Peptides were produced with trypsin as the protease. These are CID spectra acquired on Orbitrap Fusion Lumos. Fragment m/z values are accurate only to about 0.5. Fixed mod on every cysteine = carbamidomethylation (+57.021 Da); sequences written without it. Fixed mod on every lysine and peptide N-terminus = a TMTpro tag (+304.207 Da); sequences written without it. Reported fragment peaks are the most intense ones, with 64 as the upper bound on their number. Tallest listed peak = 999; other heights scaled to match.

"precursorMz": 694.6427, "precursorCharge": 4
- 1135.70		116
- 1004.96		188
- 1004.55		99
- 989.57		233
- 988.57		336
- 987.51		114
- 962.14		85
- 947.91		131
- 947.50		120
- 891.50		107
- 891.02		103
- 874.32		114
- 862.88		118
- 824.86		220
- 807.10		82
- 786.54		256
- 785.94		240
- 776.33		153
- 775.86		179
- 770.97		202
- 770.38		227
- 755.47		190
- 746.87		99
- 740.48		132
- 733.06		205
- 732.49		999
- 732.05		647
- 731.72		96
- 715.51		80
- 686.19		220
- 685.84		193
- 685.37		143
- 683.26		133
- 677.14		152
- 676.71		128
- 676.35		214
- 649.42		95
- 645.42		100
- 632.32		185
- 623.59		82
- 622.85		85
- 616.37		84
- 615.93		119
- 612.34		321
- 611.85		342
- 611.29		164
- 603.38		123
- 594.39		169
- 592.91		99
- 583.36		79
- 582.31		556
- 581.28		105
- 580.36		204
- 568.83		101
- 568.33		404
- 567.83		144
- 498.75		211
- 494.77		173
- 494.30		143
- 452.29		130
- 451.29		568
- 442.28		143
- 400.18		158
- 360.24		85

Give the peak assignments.
451.29 -> y1; 452.29 -> y1 iso1; 582.31 -> y2; 603.38 -> y7++; 732.49 -> y9-H2O++; 785.94 -> b8++; 891.02 -> b10++; 947.50 -> b11++; 1004.55 -> b12++

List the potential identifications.
1. EAVEKEFEPLLNWMK (confidence 0.99)